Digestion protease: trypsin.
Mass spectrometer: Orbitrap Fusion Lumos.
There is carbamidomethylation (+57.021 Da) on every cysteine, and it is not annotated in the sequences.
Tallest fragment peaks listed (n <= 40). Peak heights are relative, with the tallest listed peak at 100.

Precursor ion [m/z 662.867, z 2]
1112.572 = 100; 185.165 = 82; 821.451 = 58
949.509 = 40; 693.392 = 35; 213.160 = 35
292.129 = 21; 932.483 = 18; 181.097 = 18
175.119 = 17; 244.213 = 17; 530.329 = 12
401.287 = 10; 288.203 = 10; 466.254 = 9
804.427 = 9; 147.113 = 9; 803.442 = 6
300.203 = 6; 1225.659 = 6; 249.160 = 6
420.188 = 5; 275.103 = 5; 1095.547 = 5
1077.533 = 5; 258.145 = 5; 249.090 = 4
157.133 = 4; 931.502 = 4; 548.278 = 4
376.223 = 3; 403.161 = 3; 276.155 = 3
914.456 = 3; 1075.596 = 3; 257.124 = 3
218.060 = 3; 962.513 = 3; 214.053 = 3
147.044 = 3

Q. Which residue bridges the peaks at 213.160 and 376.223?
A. Gap 163.063: tyrosine (Y), residue mass 163.063.

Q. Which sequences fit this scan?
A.
1) VIYQQYEILR (prob. 99%)

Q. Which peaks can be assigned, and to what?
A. 175.119: y1, 185.165: a2, 213.160: b2, 257.124: int(QQ), 288.203: y2, 292.129: int(YQ), 376.223: b3, 401.287: y3, 420.188: int(YQQ), 466.254: y7-H2O^2+, 530.329: y4, 548.278: y8-NH3^2+, 693.392: y5, 803.442: y6-H2O, 804.427: y6-NH3, 821.451: y6, 931.502: y7-H2O, 932.483: y7-NH3, 949.509: y7, 1095.547: y8-NH3, 1112.572: y8, 1225.659: y9

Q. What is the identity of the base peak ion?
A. That peak, m/z 1112.572, is y8: the last 8 residues (YQQYEILR), charge 1+.

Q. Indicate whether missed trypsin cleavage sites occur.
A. No.

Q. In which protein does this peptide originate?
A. Calponin-homology (CH) domain-containing protein (EHI_156420, C4M4E1), residues 25 to 34.

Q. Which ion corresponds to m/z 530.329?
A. At m/z 530.329: y4, corresponding to the last 4 residues (EILR), charge 1+.